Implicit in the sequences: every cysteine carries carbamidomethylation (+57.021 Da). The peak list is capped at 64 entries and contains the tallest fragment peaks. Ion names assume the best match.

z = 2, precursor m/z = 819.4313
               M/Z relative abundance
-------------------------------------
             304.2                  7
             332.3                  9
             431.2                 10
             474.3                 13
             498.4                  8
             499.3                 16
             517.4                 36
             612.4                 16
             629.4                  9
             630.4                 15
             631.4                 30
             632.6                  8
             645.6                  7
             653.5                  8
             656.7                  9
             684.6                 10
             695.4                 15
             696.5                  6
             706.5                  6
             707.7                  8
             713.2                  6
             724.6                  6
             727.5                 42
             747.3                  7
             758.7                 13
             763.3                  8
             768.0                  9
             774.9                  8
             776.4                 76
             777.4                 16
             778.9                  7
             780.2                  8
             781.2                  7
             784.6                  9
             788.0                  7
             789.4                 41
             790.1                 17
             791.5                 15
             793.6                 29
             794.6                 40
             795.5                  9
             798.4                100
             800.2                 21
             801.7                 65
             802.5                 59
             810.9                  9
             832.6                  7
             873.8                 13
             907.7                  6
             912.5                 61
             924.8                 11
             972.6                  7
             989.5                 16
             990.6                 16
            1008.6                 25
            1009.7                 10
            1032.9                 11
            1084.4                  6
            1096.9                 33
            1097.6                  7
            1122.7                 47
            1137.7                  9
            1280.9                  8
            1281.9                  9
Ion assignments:
y3 332.3
y4 431.2
a5 474.3
b6-18 or y11^2 612.4
b6 630.4
y6 631.4
y6 iso1 632.6
y14-18^2 724.6
y7 794.6
y7 iso1 795.5
y8 907.7
b9-18 989.5
b9-17 or y9-18 990.6
y9 1008.6
y9 iso1 1009.7
y12 1280.9
Call: [Carbamyl]-EGKGSQTLYSIVGQK 0.80
Precursor neutral mass: 1636.848 Da

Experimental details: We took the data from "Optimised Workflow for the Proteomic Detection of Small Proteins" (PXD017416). Source species: Bacillus subtilis subsp. subtilis str. 168. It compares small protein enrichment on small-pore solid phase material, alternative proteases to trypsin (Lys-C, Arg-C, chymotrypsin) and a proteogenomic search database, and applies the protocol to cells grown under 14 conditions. Sample conditions: strain: 168 trp+; material: cells; extract: Lys-C digest; method: LTQ Orbitrap Elite, CID. Proteins were proteolysed with trypsin. Fragmentation = CID. Fragment tolerance: 0.5 m/z.